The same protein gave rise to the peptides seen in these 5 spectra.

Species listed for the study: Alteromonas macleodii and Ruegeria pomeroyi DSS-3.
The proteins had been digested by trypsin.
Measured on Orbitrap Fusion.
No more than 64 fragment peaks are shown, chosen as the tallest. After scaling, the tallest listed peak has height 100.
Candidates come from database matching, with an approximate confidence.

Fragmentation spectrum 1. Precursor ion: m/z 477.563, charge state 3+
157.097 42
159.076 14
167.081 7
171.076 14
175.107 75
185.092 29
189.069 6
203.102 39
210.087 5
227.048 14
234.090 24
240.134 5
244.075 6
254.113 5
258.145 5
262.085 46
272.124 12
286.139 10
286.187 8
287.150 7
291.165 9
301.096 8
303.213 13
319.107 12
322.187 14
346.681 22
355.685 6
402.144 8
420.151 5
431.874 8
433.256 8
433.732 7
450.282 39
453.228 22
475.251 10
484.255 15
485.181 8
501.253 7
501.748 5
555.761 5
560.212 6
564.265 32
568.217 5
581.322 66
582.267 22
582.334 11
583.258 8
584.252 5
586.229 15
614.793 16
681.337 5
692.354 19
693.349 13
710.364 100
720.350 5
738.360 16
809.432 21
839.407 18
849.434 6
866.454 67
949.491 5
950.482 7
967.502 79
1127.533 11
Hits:
1. TTTC(+57.02)TGVEMFRK | high
Identified fragments: 710.364 = y(5), 967.502 = y(8), 175.107 = a(2), 866.454 = y(7), 581.322 = y(4), 262.085 = internal TC(+57.02), 157.097 = internal GV, 450.282 = y(3), 203.102 = b(2), 564.265 = y(9)^2, 185.092 = b(2)-H2O, 234.090 = internal TC(+57.02)-CO, 346.681 = y(5)-H2O^2, 809.432 = y(6), 692.354 = y(5)-H2O, 614.793 = y(10)^2, 484.255 = y(8)^2, 159.076 = internal TG, 303.213 = y(2), 319.107 = internal C(+57.02)TG, 1127.533 = y(9), 475.251 = y(8)-H2O^2, 286.139 = b(3)-H2O, 291.165 = y(4)^2, 301.096 = internal C(+57.02)TG-H2O, 433.256 = y(3)-NH3, 286.187 = y(2)-NH3, 433.732 = y(7)^2, 950.482 = y(8)-NH3, 244.075 = internal TC(+57.02)-H2O, 355.685 = y(5)^2, 849.434 = y(7)-NH3, 258.145 = internal TGV, 240.134 = internal TGV-H2O, 949.491 = y(8)-H2O, 555.761 = y(9)-NH3^2

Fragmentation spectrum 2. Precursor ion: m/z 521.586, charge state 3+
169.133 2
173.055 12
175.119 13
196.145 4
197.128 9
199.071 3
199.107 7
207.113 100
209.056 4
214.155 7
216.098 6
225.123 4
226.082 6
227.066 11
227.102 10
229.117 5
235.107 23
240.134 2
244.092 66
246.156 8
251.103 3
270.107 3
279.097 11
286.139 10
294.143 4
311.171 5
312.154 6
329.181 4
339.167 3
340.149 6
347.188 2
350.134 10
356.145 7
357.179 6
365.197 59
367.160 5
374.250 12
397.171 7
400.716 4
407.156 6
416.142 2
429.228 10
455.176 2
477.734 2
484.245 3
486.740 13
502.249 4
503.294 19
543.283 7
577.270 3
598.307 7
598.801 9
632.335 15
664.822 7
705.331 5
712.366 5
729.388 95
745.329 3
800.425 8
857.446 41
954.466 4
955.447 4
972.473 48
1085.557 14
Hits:
1. AYDQIDGAPEEKAR | high
Identified fragments: 207.113 = a(2), 729.388 = y(6), 244.092 = internal DQ, 365.197 = y(6)^2, 972.473 = y(9), 857.446 = y(8), 235.107 = b(2), 503.294 = y(4), 632.335 = y(5), 1085.557 = y(10), 175.119 = y(1), 486.740 = y(9)^2, 173.055 = internal DG, 374.250 = y(3), 279.097 = internal YD, 429.228 = y(8)^2, 286.139 = internal IDG, 350.134 = b(3), 227.102 = internal PE, 598.801 = y(11)-NH3^2, 246.156 = y(2), 800.425 = y(7), 664.822 = y(12)^2, 543.283 = y(10)^2, 598.307 = y(11)-H2O^2, 356.145 = internal PEE, 199.107 = internal PE-CO, 216.098 = internal DQ-CO, 357.179 = internal DQI, 407.156 = internal YDQ, 311.171 = internal EKA-H2O, 229.117 = internal ID, 712.366 = y(6)-NH3, 954.466 = y(9)-H2O, 955.447 = y(9)-NH3, 329.181 = internal EKA, 400.716 = y(7)^2, 251.103 = internal YD-CO, 477.734 = y(9)-H2O^2

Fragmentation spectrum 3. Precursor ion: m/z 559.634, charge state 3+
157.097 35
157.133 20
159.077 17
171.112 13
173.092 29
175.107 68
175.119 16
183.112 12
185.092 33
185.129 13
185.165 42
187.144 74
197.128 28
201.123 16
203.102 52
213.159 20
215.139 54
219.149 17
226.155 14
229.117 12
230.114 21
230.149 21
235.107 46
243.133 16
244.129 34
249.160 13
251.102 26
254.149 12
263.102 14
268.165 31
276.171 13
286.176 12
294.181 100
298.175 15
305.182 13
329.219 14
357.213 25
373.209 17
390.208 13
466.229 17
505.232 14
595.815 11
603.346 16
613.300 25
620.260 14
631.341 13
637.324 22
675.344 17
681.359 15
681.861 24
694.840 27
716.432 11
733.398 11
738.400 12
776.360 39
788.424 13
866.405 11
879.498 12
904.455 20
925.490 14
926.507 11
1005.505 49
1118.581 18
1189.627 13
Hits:
1. TTLTAAITKYFGDFK | high
Identified fragments: 294.181 = y(2), 175.107 = a(2), 203.102 = b(2), 1005.505 = y(8), 776.360 = y(6), 244.129 = internal TAA, 185.092 = b(2)-H2O, 268.165 = internal LTA-H2O, 613.300 = y(5), 357.213 = internal LTAA, 681.861 = y(12)^2+i, 904.455 = y(7), 1118.581 = y(9), 466.229 = y(4), 681.359 = y(12)^2, 298.175 = b(3)-H2O, 788.424 = y(14)^2, 276.171 = y(2)-H2O, 1189.627 = y(10), 286.176 = internal LTA

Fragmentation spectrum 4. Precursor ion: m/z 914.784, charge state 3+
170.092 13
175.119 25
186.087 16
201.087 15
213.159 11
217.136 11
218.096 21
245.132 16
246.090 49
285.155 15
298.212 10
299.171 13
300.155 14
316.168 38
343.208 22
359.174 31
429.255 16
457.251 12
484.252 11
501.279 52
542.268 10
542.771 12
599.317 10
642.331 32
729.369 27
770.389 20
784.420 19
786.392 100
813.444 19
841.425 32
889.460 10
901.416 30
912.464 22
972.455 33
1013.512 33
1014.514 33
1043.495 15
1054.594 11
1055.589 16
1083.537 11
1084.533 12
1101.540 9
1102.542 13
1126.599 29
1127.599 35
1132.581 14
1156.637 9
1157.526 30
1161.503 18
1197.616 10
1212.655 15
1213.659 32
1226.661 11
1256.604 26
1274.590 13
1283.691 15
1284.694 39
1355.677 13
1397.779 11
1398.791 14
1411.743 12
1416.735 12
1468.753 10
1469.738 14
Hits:
1. NMITGAAQMDGAILVVNAADGPMPQTR | high
Identified fragments: 786.392 = y(7), 501.279 = y(4), 246.090 = b(2), 972.455 = y(9), 359.174 = b(3), 1157.526 = y(11), 901.416 = y(8), 729.369 = y(6), 1256.604 = y(12), 175.119 = y(1), 218.096 = a(2), 1161.503 = b(12), 285.155 = internal VNA, 1043.495 = y(10), 1355.677 = y(13), 1274.590 = b(13), 484.252 = y(4)-NH3, 298.212 = internal AIL, 1468.753 = y(14)

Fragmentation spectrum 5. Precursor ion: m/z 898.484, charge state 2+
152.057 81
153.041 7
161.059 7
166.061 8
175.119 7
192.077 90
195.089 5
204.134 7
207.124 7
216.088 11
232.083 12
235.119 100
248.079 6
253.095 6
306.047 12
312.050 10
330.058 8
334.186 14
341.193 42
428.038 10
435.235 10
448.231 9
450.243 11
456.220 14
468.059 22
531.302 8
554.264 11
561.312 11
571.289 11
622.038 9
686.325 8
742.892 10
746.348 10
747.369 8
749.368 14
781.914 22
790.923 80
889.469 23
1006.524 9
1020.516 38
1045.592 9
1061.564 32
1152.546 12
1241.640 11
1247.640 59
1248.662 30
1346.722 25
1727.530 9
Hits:
1. SKPHVNIGTIGHVDHGK | high
Identified fragments: 790.923 = y(15)^2, 1247.640 = y(12), 341.193 = y(3), 1020.516 = y(10), 1346.722 = y(13), 889.469 = precursor-H2O^2, 781.914 = y(15)-H2O^2, 334.186 = internal PHV, 456.220 = y(4), 749.368 = y(7), 561.312 = internal PHVNI, 450.243 = b(4), 448.231 = internal PHVN, 531.302 = b(5)-H2O, 204.134 = y(2)

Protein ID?
Elongation factor Tu (tuf1, Q5LMR5, Ruegeria pomeroyi).

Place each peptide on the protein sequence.
SKPHVNIGTIGHVDHGK (9-25), TTLTAAITKYFGDFK (26-40), AYDQIDGAPEEKAR (41-54), NMITGAAQMDGAILVVNAADGPMPQTR (86-112), TTTCTGVEMFRK (250-261).

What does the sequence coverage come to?
They cover 85 of 391 residues (22%).